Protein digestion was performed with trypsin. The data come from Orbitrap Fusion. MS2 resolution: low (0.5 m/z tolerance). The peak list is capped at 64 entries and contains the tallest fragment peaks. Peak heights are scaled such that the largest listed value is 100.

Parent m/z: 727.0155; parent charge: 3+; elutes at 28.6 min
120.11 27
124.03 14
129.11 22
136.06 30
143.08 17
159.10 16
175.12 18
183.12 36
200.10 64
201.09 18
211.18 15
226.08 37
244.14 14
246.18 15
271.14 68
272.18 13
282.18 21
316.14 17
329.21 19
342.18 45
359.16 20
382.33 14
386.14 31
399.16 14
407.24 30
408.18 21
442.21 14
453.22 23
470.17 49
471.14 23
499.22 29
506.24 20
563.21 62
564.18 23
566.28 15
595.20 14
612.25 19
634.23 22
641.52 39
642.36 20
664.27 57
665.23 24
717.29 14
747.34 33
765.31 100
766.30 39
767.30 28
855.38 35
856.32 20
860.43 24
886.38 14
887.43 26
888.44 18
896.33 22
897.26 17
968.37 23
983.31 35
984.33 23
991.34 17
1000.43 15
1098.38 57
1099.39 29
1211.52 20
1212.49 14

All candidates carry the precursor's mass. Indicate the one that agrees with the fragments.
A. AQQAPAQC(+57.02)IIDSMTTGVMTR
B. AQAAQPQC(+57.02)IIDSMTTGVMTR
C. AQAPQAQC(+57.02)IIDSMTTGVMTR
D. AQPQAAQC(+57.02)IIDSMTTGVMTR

Best fit: B

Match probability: 0.99
Marked peaks: 765.31 -> y7, 271.14 -> b3, 200.10 -> b2, 563.21 -> y5, 1098.38 -> y10, 664.27 -> y6, 470.17 -> b5, 342.18 -> b4, 766.30 -> y7 M+1, 983.31 -> y9, 855.38 -> b8 or y15++, 407.24 -> y3, 1099.39 -> y10 M+1, 665.23 -> y6 M+1, 984.33 -> y9 M+1, 453.22 -> b5-NH3, 564.18 -> y5 M+1, 968.37 -> b9, 896.33 -> y8, 282.18 -> y5++, 506.24 -> y4, 1211.52 -> y11, 175.12 -> y1, 1212.49 -> y11 M+1, 442.21 -> a5